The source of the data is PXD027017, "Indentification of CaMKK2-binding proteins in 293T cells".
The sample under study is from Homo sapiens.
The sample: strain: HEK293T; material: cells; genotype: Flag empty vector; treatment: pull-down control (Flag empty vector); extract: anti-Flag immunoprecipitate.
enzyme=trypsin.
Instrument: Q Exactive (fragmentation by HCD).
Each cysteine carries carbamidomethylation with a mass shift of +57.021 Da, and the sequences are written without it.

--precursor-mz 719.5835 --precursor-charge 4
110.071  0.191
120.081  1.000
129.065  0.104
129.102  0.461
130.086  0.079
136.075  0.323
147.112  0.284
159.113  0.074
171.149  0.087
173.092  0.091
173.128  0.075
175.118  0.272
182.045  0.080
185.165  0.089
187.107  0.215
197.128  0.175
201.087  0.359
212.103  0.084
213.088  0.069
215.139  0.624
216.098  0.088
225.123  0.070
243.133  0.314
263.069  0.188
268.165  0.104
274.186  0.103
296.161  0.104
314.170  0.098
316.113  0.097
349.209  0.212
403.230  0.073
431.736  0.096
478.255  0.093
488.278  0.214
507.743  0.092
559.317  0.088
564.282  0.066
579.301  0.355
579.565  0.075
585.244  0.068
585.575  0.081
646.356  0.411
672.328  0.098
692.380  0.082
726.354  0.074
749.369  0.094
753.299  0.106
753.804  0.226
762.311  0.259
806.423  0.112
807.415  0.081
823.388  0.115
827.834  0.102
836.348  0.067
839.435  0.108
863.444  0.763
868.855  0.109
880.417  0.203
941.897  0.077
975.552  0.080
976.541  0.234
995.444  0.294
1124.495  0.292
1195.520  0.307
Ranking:
- QQHEM[+15.9949]CLNHSNQFTQLGNITETTK, 0.90
PTMs: oxidation on M5 | Molecular formula: C118H187N37O43S2 | Calculated monoisotopic mass: 2874.3025 Da | Precursor mass error: +0.8 ppm | Explained intensity: 39% | Cleavages seen: 9 of 23 | Protein: Coiled-coil and C2 domain-containing protein 1A (CC2D1A, Q6P1N0) | Residues: 585-608
Matched peaks: imm(H) at 110.071; imm(F) at 120.081; y1-H2O at 129.102; y1-NH3 at 130.086; y1 at 147.112; y3 at 349.209; y4 at 478.255; y5 at 579.301; y6 at 692.380; b12-H2O(2+) at 753.299; b12-NH3(2+) at 753.804; b12(2+) at 762.311; y7 at 806.423; y8 at 863.444; b15-NH3(2+) at 941.897; y9 at 976.541